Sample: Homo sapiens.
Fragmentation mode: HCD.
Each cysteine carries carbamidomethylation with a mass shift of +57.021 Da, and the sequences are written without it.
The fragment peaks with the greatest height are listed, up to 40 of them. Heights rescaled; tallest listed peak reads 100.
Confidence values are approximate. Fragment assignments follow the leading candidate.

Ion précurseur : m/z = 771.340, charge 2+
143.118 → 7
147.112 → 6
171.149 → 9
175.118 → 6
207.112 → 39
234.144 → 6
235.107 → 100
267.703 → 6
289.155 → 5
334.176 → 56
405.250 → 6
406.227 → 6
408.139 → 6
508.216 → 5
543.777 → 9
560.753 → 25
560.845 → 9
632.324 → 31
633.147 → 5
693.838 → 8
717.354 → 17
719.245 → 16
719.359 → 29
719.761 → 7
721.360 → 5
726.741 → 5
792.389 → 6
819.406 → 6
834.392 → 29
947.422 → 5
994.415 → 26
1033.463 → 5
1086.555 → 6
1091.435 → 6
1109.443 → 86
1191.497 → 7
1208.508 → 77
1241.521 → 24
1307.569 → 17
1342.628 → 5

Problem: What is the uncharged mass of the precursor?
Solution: It is 1540.665 Da, since (m/z − 1.00728) × 2 gives that value.

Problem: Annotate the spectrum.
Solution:
147.112  y1 +K
234.144  y2 +S
406.227  y4 +TA
632.324  y6 +PE
719.359  y7 +S
834.392  y8 +D
994.415  y9 +C
1109.443  y10 +D
1208.508  y11 +V
1307.569  y12 +V
235.107  b2 +YA
334.176  b3 +V
1091.435  y10-H2O
1191.497  y11-NH3
207.112  a2

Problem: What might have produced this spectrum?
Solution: YAVVDCDSPETASK (secure)

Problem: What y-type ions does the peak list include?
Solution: y1, y2, y4, y6, y7, y8, y9, y10, y11 and y12.

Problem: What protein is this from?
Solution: ESF1 homolog (ESF1, Q9H501), residues 435 to 448.

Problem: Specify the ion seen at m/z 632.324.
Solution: At m/z 632.324 the ion is y6, which denotes the last 6 residues (PETASK), charge 1+.

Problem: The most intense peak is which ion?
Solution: What appears at m/z 235.107 is b2, namely the first 2 residues (YA), charge 1+.